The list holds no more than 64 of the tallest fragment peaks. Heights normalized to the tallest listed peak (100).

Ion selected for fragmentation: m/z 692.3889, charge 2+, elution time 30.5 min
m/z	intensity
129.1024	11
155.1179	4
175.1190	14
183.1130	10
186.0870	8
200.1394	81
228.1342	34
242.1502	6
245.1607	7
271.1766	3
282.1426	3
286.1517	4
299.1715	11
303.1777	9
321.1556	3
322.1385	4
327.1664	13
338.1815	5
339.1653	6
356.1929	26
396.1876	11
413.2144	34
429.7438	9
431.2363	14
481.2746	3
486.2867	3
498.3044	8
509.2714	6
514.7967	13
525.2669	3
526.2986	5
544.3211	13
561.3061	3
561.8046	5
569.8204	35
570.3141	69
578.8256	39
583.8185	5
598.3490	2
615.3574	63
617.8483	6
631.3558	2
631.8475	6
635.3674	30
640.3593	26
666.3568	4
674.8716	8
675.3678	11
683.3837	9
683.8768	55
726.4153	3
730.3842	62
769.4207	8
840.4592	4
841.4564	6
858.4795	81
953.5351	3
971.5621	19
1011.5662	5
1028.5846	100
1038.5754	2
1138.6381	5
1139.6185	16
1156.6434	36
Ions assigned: 175.1190 y1; 303.1777 y2; 431.2363 y3; 544.3211 y4; 615.3574 y5; 730.3842 y6; 858.4795 y7; 429.7438 y7++; 971.5621 y8; 486.2867 y8++; 1028.5846 y9; 514.7967 y9++; 1156.6434 y10; 578.8256 y10++; 635.3674 y11++; 228.1342 b2; 356.1929 b3; 413.2144 b4; 526.2986 b5; 769.4207 b7; 840.4592 b8; 953.5351 b9; 286.1517 y2-NH3; 841.4564 y7-NH3; 1011.5662 y9-NH3; 1138.6381 y10-H2O; 1139.6185 y10-NH3; 569.8204 y10-H2O++; 570.3141 y10-NH3++; 338.1815 b3-H2O; 339.1653 b3-NH3; 396.1876 b4-NH3; 509.2714 b5-NH3; 200.1394 a2; 498.3044 a5; 683.3837 prec-H2O++; 683.8768 prec-NH3++; 186.0870 QG internal; 242.1502 LQ internal; 299.1715 LQG internal
Rank 1: NLQGIKDALQQR (confidence 99%)
Error: +0.2 ppm | Explained intensity: 87%

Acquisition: Sample conditions: run type: standard. Acquired with HCD fragmentation. These are synthetic peptides, not a digest.